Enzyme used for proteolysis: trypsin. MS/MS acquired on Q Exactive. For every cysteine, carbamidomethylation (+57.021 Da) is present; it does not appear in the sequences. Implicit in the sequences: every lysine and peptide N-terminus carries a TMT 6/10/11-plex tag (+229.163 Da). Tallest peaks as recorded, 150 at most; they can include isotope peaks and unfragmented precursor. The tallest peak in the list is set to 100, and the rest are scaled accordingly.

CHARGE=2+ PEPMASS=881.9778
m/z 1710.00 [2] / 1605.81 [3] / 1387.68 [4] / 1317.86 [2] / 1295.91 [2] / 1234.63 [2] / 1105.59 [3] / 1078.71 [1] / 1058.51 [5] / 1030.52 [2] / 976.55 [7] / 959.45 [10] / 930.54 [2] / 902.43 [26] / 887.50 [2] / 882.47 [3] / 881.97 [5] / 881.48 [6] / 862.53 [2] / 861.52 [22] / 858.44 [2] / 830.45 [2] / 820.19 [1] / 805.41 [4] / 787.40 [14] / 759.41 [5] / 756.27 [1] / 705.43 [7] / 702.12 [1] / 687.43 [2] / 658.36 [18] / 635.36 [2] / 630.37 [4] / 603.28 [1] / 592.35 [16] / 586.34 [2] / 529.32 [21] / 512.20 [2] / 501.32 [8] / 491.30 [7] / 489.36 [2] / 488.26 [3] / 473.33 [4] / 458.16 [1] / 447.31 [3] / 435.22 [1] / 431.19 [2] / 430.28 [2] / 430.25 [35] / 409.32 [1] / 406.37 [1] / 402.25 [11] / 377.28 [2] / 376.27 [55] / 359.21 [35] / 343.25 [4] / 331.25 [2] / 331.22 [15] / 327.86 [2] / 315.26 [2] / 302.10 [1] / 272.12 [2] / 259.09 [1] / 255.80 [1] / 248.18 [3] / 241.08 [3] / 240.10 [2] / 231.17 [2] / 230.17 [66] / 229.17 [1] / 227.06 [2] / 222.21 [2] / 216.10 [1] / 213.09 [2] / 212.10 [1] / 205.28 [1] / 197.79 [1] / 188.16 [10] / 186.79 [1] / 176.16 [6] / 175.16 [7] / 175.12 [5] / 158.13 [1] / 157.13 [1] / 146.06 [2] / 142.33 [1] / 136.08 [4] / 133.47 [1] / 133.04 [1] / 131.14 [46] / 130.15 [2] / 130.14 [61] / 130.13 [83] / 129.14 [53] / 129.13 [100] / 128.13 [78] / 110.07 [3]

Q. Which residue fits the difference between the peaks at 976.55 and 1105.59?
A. That is a gap of 129.04, so it matches glutamate (E) (residue mass 129.04).

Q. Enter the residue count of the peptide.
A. It has 12 residues.

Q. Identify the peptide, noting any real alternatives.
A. EAVEEN[+0.9840]GVITDK, very high, 99%

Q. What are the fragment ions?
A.
376.27 y1
491.30 y2
592.35 y3
705.43 y4
861.52 y6
976.55 y7
1105.59 y8
1234.63 y9
359.21 b1
430.25 b2
529.32 b3
658.36 b4
787.40 b5
902.43 b6
959.45 b7
1058.51 b8
1387.68 b11
687.43 y4-18
331.22 a1
402.25 a2
501.32 a3
630.37 a4
759.41 a5
1030.52 a8
881.97 precursor^2
241.08 int(EE-18)
259.09 int(EE)
272.12 int(N[+0.9840]GV)
302.10 int(EN[+0.9840]G)
230.17 intact tag
128.13 reporter
129.13 reporter
129.14 reporter
130.13 reporter
130.14 reporter
130.15 reporter
131.14 reporter
231.17 intact tag isotope
377.28 y1 isotope
862.53 y6 isotope
882.47 precursor^2 isotope

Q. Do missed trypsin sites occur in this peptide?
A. Count: 0.